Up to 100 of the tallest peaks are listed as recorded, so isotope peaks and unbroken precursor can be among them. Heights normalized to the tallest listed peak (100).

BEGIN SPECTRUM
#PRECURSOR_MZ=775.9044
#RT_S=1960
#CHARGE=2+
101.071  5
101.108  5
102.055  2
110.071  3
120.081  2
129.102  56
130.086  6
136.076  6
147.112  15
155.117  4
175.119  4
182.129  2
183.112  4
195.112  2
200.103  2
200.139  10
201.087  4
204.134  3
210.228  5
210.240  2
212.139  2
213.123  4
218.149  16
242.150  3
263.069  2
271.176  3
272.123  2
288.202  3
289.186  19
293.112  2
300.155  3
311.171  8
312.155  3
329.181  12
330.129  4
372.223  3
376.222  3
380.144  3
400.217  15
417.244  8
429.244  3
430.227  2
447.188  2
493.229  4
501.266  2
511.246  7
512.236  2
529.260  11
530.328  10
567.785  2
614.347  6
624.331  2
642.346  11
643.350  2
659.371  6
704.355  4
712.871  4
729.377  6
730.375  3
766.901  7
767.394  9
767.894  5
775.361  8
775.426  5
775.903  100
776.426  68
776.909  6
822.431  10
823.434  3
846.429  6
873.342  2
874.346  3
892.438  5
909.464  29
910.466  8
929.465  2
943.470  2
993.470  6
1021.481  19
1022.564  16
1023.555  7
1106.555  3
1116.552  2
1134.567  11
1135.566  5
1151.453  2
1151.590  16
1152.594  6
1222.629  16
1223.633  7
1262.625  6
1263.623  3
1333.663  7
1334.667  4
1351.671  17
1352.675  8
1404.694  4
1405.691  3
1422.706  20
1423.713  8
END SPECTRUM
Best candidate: KAEAELSYELQAAK [very strong]
Monoisotopic mass: 1549.7988 Da; Mass error: -2.9 ppm; Explained intensity: 76%; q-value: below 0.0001; Protein: Flotillin-2a-like (LOC116288931, A0A6P8H8U5); Position in protein: 234-247; Observed mass: 1549.794 Da; Order taken from the database: none
Ions assigned:
  101.071 imm. Q
  101.108 a(1)
  102.055 imm. E
  129.102 y(1)-H2O
  130.086 y(1)-NH3
  136.076 imm. Y
  147.112 y(1)
  182.129 b(2)-H2O
  183.112 b(2)-NH3
  200.103 internal-QA
  200.139 b(2)
  201.087 internal-AE
  218.149 y(2)
  242.150 internal-LQ
  271.176 y(3)-H2O
  272.123 internal-AEA
  289.186 y(3)
  293.112 internal-YE
  311.171 b(3)-H2O
  312.155 b(3)-NH3
  329.181 b(3)
  330.129 internal-EAE
  372.223 a(4)
  380.144 internal-SYE
  400.217 b(4)
  417.244 y(4)
  493.229 internal-ELSY
  501.266 a(5)
  511.246 b(9)(2+)
  512.236 b(5)-NH3
  529.260 b(5)
  530.328 y(5)
  567.785 b(10)(2+)
  614.347 a(6)
  624.331 b(6)-H2O
  642.346 b(6)
  643.350 b(6) iso1
  659.371 y(6)
  729.377 b(7)
  730.375 b(7) iso1
  766.901 parent-H2O(2+)
  767.394 parent-NH3(2+)
  767.894 parent-NH3(2+) iso1
  775.903 parent(2+)
  822.431 y(7)
  823.434 y(7) iso1
  892.438 b(8)
  909.464 y(8)
  910.466 y(8) iso1
  1021.481 b(9)
  1116.552 b(10)-H2O
  1134.567 b(10)
  1135.566 b(10) iso1
  1151.590 y(10)
  1152.594 y(10) iso1
  1222.629 y(11)
  1223.633 y(11) iso1
  1262.625 b(11)
  1263.623 b(11) iso1
  1333.663 b(12)
  1334.667 b(12) iso1
  1351.671 y(12)
  1352.675 y(12) iso1
  1404.694 b(13)
  1405.691 b(13) iso1
  1422.706 y(13)
  1423.713 y(13) iso1
Probable second peptide in the scan: ALDM[Oxidation]IM[Oxidation]AASGEQVGK (2+), giving y(2) 204.134, b(3) 300.155, b(4) 447.188, y(7) 704.355, y(9) 846.429, y(10) 993.470, y(11) 1106.555

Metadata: organism=Actinia fragacea. Experimental condition: material: nematocysts; extract: SDT buffer protein extract, trypsin digest. Proteolytic enzyme: trypsin. Instrument of acquisition: Q Exactive HF.